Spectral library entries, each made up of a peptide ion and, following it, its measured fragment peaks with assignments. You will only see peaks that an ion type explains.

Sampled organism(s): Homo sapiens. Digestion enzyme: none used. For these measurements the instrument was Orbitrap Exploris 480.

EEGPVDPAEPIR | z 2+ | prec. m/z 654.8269
(102.0551 16) = a1
(127.0867 38) = int GP-CO
(155.0819 64) = int GP
(169.1338 65) = int PV-CO
(175.1193 34) = y1
(197.1288 28) = int PV
(213.0876 26) = int DP
(231.0983 58) = a2
(241.0826 68) = b2-H2O
(254.1505 41) = int GPV
(259.0934 46) = b2
(298.1028 17) = b3-H2O
(298.1406 15) = int PAE
(312.1565 95) = int PVD
(316.1138 19) = b3
(341.6986 32) = y6^2
(368.2272 12) = y3-NH3
(369.1773 170) = int GPVD
(383.1917 10) = int EGPV
(385.2563 178) = y3
(395.1565 51) = b4-H2O
(399.2115 18) = y7^2
(484.2418 16) = a5
(494.2246 71) = b5-H2O
(497.2737 121) = y9^2
(512.2343 15) = b5
(514.2980 36) = y4
(525.7833 192) = y10^2
(585.3381 32) = y5
(609.2499 38) = b6-H2O
(627.2609 35) = b6
(645.8153 15) = p-H2O^2
(665.3632 12) = y6-NH3
(682.3892 999) = y6
(797.4167 451) = y7
(896.4816 67) = y8
(924.3966 18) = b9
(993.5397 71) = y9
(1050.5596 141) = y10
How sure: 99%

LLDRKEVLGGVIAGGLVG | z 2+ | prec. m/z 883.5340
(102.0552 96) = imm. E
(175.1077 181) = y2
(228.1349 112) = int LGG
(299.1716 190) = int IAGG
(327.2040 227) = y4-H2O
(473.2728 132) = y6
(586.3596 107) = y7
(590.8582 264) = b11^2
(647.4024 183) = b12^2
(682.9175 264) = b13^2
(683.4127 365) = b13^2 iso1
(704.4237 101) = y15-NH3^2
(704.9249 110) = y15-NH3^2 iso1
(711.4341 127) = b14^2
(711.9298 127) = b14^2 iso1
(739.9417 713) = b15^2
(740.4423 798) = b15^2 iso1
(755.4467 126) = b6
(796.4827 874) = b16^2
(796.9853 999) = b16^2 iso1
(846.0186 648) = b17^2
(846.5187 918) = b17^2 iso1
(854.5106 223) = b7
(967.5999 302) = b8
(1024.6200 123) = b9
(1081.6444 136) = b10
(1180.7131 310) = b11
(1265.7949 115) = a12
(1293.7937 357) = b12
(1364.8286 195) = b13
(1365.8230 217) = b13 iso1
(1478.8788 147) = b15
How sure: 99%

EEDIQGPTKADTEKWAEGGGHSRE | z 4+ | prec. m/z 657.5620
(101.0711 38) = imm. Q
(102.0552 80) = a1
(159.0920 35) = imm. W
(231.0985 90) = a2
(241.0827 85) = b2-H2O
(259.0933 44) = b2
(350.1629 77) = y7^2
(356.1099 98) = b3-H2O
(374.1208 48) = b3
(441.1978 156) = y9-H2O^2
(469.1959 66) = b4-H2O
(481.8925 45) = y13^3
(543.2451 71) = y10^2
(564.2812 59) = y21^4
(607.2916 49) = y11^2
(642.2975 35) = y6
(652.6528 89) = y18^3
(653.0601 789) = p-H2O^4
(653.3047 999) = p-NH3^4
(653.5522 688) = p-NH3^4 iso1
(671.6558 460) = y19^3
(699.3202 110) = y7
(714.3407 189) = y20^3
(722.3395 49) = y13^2
(752.0343 63) = y21^3
(779.8539 38) = y14^2
(790.3790 234) = y22^3
(815.3649 71) = y15^2
(828.3621 97) = y8
(833.3943 40) = y23^3
(899.3970 97) = y9
(1085.4709 44) = y10
How sure: 99%

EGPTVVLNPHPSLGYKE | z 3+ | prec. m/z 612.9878
(102.0550 68) = a1
(110.0715 62) = imm. H
(136.0757 91) = imm. Y
(148.0609 74) = y1
(276.1568 142) = y2
(327.2032 104) = int VLN
(367.1611 289) = b4-H2O
(465.7365 216) = y8^2
(466.2327 254) = b5-H2O
(514.2651 274) = y9^2
(550.9673 434) = y15^3
(571.2852 240) = y10^2
(606.9875 80) = p-H2O^3
(627.8285 440) = y11^2
(677.3630 999) = y12^2
(726.8977 332) = y13^2
(777.4224 128) = y14^2
(793.4104 493) = y7
(930.4628 69) = y8
(1027.5229 379) = y9
(1141.5576 118) = y10
How sure: 99%